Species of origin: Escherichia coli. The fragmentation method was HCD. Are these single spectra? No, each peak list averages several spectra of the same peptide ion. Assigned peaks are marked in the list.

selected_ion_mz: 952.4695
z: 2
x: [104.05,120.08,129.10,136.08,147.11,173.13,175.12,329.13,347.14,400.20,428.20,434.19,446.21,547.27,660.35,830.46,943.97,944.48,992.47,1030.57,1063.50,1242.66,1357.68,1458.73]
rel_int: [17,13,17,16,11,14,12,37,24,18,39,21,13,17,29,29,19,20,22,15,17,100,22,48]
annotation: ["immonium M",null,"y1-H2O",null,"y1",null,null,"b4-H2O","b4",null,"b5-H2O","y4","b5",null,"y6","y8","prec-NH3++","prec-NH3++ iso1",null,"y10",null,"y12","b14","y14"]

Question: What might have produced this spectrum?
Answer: GGMTVTDPDSIGILIDGDK
Confidence: 99%

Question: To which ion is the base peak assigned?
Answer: You are looking at y12 at m/z 1242.66, which corresponds to the last 12 residues (PDSIGILIDGDK), charge 1+.

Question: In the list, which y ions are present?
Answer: y1, y4, y6, y8, y10, y12 and y14.